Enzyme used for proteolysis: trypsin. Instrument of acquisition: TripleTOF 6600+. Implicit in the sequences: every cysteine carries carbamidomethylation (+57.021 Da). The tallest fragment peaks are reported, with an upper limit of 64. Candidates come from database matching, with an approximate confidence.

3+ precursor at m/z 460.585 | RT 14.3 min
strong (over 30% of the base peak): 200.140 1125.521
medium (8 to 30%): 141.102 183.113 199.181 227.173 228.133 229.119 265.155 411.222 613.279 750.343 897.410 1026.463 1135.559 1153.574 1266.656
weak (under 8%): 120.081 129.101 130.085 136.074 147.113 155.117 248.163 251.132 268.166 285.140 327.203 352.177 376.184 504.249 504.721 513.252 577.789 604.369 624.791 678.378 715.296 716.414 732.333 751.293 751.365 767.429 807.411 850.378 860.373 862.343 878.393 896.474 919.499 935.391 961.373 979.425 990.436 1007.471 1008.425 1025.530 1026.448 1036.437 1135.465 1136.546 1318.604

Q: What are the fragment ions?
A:
m/z 147.113: y_1+
m/z 604.369: y_5+
m/z 767.429: y_6+
m/z 896.474: y_7+
m/z 1153.574: y_9+
m/z 1266.656: y_10+
m/z 227.173: b_2+
m/z 129.101: y_1-H2O+
m/z 130.085: y_1-NH3+
m/z 504.249: y_8-H2O++
m/z 1135.559: y_9-H2O+
m/z 1136.546: y_9-NH3+
m/z 199.181: a_2+
m/z 136.074: immonium Y

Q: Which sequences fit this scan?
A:
- LLQEEYSKLEK (prob. 99%)

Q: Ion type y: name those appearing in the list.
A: y1, y5, y6, y7, y9 and y10.

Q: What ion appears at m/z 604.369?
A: The ion y_5+ accounts for m/z 604.369: the last 5 residues (SKLEK), charge 1+.

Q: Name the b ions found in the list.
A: b2.